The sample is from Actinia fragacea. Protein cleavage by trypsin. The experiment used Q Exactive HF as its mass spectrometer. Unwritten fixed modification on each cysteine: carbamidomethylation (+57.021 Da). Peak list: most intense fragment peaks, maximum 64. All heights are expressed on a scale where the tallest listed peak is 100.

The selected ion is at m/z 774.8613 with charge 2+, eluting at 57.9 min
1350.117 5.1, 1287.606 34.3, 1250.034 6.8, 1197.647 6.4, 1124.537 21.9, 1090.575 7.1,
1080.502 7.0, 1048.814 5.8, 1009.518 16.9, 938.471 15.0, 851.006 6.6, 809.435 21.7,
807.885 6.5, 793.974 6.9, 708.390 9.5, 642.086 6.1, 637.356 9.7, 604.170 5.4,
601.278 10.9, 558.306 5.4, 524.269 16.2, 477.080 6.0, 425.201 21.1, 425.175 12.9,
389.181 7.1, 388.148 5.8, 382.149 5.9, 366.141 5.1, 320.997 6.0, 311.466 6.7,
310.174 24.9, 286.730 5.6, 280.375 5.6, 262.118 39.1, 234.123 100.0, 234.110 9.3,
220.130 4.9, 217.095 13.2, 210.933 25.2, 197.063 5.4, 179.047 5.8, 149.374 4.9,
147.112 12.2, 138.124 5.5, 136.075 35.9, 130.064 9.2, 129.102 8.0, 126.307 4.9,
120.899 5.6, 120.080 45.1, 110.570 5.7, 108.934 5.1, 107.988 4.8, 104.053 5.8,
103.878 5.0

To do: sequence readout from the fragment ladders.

The precursor at m/z 774.8613 with charge 2+ has a neutral mass of 1547.708 Da.

We read the y series from the C-terminus, starting from water plus a proton (19.018):
y1 147.112: +128.094 = K
y2 310.174: +163.062 = Y
y3 425.201: +115.027 = D
y4 524.269: +99.068 = V
y5 637.356: +113.087 = L/I
y6 708.390: +71.034 = A
y7 809.435: +101.045 = T
y8 938.471: +129.036 = E
y9 1009.518: +71.047 = A
y11 1287.606: +278.088 = a gap, perhaps D + Y, or M + M(+15.99)
From: last y ion; to: whole peptide (MH+); difference: 261.11 = a gap, perhaps F + N

The b-ion series, read from the N-terminus, with a start of 1.007 (one proton):
b2 262.118: +261.111 = a gap, perhaps F + N
b3 425.175: +163.057 = Y

b 425.175 plus y 1009.518 differs from the neutral mass plus two protons by 115.03 = D

These singly charged ions give only part of the sequence: [261.111]YDAETALVDYK. L = Leu or Ile.

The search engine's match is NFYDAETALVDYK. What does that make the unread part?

NF accounts for the 261.111 gap (calc. 261.111).
The whole peptide comes to 1547.714 Da, against 1547.708 measured.

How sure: 0.99
Ion assignments:
120.080,immonium F
129.102,y1-H2O
136.075,immonium Y
147.112,y1
234.123,a2
262.118,b2
310.174,y2
425.175,b3
425.201,y3
524.269,y4
637.356,y5
708.390,y6
809.435,y7
938.471,y8
1009.518,y9
1287.606,y11